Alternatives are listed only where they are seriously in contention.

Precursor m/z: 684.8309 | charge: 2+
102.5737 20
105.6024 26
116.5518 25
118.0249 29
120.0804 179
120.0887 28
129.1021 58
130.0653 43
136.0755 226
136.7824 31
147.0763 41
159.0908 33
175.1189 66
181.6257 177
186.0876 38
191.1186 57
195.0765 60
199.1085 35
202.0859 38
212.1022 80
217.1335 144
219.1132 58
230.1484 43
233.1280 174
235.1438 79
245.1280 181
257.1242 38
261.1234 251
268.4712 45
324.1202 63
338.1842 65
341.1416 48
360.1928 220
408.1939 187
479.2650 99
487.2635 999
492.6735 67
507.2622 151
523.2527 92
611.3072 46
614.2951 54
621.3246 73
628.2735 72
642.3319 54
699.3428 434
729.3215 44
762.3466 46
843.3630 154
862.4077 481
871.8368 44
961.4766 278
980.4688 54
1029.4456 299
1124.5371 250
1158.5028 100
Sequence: FPYVYPDPQSR, very strong, 99%
Modified residues: none
Molecular formula: C65H89N15O18
Calculated monoisotopic mass: 1367.6510 Da
Intensity explained: 66%
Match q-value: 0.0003
Precursor neutral mass: 1367.647 Da
Order not fixed by the main ion series: P6-D7, P8-S10
Identified fragments: y(1) at 175.12 | y(4) at 487.26 | y(6) at 699.34 | y(7) at 862.41 | y(8) at 961.48 | y(9) at 1124.54 | y(10)++ at 611.31 | b(2) at 245.13 | b(3) at 408.19 | b(4) at 507.26 | a(2) at 217.13 | a(4) at 479.27 | internal-PY-CO at 233.13 | internal-PY at 261.12 | internal-PYV at 360.19 | internal-PYVY at 523.25 | Imm-F at 120.08 | Imm-Y at 136.08
Another precursor seems to contribute: NPEWNDFEYR (2+), giving b(2) at 212.10 | y(2) at 338.18 | y(4) at 614.30 | y(5) at 729.32 | y(6) at 843.36 | y(7) at 1029.45

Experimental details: Sample organism: Arabidopsis thaliana. The sample: genotype: DCS2 overexpression (YFP tag); treatment: immunoprecipitation bait DCS2 (YFP tag). The peptides result from digestion with trypsin. Recorded with HCD fragmentation (instrument: Orbitrap Fusion).